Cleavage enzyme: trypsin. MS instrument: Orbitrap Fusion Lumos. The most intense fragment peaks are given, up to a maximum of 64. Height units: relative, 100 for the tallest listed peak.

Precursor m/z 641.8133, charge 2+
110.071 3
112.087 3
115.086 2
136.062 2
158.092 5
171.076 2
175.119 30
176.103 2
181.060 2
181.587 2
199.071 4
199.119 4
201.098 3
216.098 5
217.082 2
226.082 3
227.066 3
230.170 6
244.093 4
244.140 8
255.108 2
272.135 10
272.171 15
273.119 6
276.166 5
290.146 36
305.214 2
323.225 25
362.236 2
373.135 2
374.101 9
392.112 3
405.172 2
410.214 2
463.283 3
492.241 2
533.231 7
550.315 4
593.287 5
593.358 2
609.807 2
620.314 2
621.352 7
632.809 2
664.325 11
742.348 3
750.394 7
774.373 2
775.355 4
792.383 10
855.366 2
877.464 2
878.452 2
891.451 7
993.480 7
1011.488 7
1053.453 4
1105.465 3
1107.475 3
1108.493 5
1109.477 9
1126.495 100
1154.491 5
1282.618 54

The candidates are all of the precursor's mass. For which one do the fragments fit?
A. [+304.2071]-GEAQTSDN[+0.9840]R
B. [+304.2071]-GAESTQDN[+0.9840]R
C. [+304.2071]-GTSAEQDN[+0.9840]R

C, [+304.2071]-GTSAEQDN[+0.9840]R.

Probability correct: 99%
Matched peaks: [(1282.618, "p"), (290.146, "y2"), (175.119, "y1"), (272.135, "y2-H2O"), (533.231, "y4"), (993.480, "b7"), (750.394, "b5"), (621.352, "b4"), (273.119, "y2-NH3"), (158.092, "y1-NH3"), (550.315, "b3"), (463.283, "b2"), (112.087, "R-NH3 immonium"), (362.236, "b1"), (878.452, "b6"), (632.809, "p-H2O++"), (593.358, "a4"), (305.214, "cleaved tag"), (373.135, "int(EQD)"), (405.172, "y3")]